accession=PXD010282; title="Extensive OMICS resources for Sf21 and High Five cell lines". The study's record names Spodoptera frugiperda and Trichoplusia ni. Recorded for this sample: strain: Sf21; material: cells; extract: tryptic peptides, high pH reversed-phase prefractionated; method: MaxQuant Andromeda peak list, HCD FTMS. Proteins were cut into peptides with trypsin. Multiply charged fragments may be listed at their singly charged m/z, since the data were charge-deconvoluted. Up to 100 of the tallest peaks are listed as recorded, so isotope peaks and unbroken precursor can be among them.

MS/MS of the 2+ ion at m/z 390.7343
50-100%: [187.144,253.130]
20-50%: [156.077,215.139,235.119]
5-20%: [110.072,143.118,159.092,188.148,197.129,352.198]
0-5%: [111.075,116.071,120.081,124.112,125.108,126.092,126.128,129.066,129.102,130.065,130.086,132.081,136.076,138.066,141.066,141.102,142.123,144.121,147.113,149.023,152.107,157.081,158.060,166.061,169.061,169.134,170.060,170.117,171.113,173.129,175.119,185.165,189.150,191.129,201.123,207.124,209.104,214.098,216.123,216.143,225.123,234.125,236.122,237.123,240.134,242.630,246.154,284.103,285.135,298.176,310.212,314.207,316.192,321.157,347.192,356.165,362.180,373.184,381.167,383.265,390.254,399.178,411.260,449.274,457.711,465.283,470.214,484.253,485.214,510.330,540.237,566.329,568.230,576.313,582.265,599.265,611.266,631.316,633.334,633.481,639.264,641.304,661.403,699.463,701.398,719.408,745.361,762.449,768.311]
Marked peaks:
156.08 → y1
253.13 → y2
352.20 → y3
465.28 → y4
566.33 → y5
215.14 → b2
138.07 → y1-H2O
235.12 → y2-H2O
661.40 → y6-H2O
197.13 → b2-H2O
298.18 → b3-H2O
411.26 → b4-H2O
510.33 → b5-H2O
187.14 → a2
310.21 → internal-LVP
314.21 → internal-TLV
110.07 → immonium H
111.08 → immonium H iso1
157.08 → y1 iso1
188.15 → a2 iso1
189.15 → a2 iso2
216.14 → b2 iso1
236.12 → y2-H2O iso1
237.12 → y2-H2O iso2
Suggested sequence: TLTLVPH
Posterior probability: 0.99
Elemental formula: C36H61N9O10; Monoisotopic mass: 779.4541 Da; Error: -0.1 ppm; Bonds covered: 5 of 6; Observed mass: 779.454 Da; Residues whose order the peaks leave open: T1-L2